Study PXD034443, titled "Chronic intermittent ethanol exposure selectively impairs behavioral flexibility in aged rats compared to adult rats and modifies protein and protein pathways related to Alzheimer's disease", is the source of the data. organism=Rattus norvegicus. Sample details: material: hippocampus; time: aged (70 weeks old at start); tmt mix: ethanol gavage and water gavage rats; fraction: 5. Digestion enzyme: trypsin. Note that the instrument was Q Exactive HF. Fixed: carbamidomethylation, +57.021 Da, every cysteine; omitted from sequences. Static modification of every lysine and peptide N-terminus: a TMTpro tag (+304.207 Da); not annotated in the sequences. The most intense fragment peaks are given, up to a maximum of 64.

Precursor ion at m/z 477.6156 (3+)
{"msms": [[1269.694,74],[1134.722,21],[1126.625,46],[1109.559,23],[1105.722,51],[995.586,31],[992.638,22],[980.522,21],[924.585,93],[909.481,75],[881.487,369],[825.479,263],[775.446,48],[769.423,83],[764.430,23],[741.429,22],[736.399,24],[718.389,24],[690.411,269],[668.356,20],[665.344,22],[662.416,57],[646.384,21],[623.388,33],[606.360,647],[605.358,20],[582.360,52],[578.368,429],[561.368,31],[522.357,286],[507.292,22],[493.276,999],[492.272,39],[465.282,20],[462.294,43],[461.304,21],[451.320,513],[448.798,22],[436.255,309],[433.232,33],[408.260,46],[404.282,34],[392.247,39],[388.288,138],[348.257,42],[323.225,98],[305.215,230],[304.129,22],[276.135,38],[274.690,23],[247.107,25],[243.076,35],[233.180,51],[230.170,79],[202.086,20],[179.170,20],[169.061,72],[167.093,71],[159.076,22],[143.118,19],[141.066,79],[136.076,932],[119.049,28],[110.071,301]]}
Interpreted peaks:
- immonium Y, 136.076
- internal T[Dehydrated]G, 141.066
- internal YT[Dehydrated], 247.107
- internal YT[Dehydrated]G, 304.129
- tag ion, 305.215
- a1, 408.260
- b1, 436.255
- y1, 451.320
- a2, 465.282
- b2, 493.276
- y2, 522.357
- y3-H2O, 561.368
- a3, 578.368
- b3, 606.360
- y4, 662.416
- a4, 741.429
- b4, 769.423
- y5, 825.479
- a6, 881.487
- b6, 909.481
- b7, 980.522
- y7, 995.586
Possible identities:
* MGIYT[Dehydrated]GAK | very likely, 85%
* something unlisted | long shot, 15%
Chemical formula: C53[13C]14H109N11[15N]4O16S
Calculated mass: 1429.8249 Da
Intensity explained: 71%
Bonds covered: 6 of 7
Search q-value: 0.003
Taxon: Rattus norvegicus
Observed mass: 1429.825 Da
Residues whose order the peaks leave open: T5-G6